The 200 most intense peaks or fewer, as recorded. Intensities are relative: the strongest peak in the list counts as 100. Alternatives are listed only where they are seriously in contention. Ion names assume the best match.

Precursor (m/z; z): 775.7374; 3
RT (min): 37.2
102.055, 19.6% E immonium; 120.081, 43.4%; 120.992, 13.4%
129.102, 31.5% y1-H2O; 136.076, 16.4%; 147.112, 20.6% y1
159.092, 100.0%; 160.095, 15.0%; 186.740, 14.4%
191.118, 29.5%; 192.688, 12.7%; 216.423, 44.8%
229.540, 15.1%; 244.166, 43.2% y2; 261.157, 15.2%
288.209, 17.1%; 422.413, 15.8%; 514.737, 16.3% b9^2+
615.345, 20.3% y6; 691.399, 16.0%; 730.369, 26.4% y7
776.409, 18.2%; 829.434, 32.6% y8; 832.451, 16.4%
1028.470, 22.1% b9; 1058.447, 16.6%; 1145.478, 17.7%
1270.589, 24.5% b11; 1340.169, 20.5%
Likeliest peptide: RAGELNEEELEILVDGISNPK
Confidence: 0.90
PTMs: none | Chemical formula: C99H165N27O37 | Bonds covered: 7 of 20 | Protein match: 40S ribosomal protein S18 (H312_02434, A0A059EZM4) | Residues: 62-82

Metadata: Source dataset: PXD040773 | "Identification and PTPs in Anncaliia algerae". Species: Anncaliia algerae. Experimental condition: material: purified polar tubes from germinated spores; extract: sequential extract: 2.5% SDS, then 2.5% SDS with 100 mM DTT. The protein sample was treated with trypsin for digestion. MS/MS on Q Exactive HF, fragmentation by HCD.